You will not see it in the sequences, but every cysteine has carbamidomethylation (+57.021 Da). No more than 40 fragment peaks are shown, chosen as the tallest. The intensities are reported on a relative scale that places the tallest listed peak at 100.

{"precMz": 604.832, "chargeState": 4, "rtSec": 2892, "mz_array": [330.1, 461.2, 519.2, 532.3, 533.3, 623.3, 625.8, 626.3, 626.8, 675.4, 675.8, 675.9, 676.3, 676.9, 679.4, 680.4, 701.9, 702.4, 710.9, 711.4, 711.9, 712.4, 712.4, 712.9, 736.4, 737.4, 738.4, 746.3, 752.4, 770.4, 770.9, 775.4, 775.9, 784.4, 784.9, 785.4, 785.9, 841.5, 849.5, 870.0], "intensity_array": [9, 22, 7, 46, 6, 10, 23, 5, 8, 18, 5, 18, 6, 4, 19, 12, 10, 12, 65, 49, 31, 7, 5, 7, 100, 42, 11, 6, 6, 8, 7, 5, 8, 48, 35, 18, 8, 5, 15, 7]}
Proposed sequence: EAEIKHARLAMVAFLGFATAAAK (90%)
Elemental formula: C110H178N30O29S
Intensity explained: 60%
Bond coverage: 9 of 22
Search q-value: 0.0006
Protein match: Chloroplast light-harvesting protein CP29 Lhcb4 (A4QPH7)
Protein positions: 223-245
Precursor neutral mass: 2415.299 Da
Order not fixed by the main ion series: E1-E3, I4-M11, T19-K23
Annotation:
330.1  b3
461.2  y5
532.3  y6
533.3  y6 M+1
625.8  b11^2+
675.4  b12^2+
679.4  y7
701.9  b13-H2O^2+
710.9  b13^2+
736.4  y8
737.4  y8 M+1
775.4  b14-H2O^2+
784.4  b14^2+
841.5  b15^2+
849.5  y9
870.0  b16^2+

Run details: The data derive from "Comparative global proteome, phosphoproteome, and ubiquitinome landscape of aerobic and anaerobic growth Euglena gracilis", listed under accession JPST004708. The sample derives from Euglena gracilis. Euglena gracilis cells were grown aerobically in nitrogen-free medium and then shifted to sealed, dark, non-shaken anaerobic incubation for 2 days, to study metabolic adaptation to anoxia. Global proteome, phosphoproteome and ubiquitome were profiled with three biological replicates per condition; these runs are the ubiquitinome (K-GG enriched) set. The sample: strain: NIES-48; material: cells; treatment: anaerobic (sealed, dark, no shaking, 2 days); medium: nitrogen-free modified Cramer-Myers medium pH 3.5; extract: K-epsilon-GG ubiquitin remnant peptide enrichment; method: timsTOF HT, 60 min gradient, DDA. enzyme=trypsin. Fragment m/z values are accurate only to about 0.5.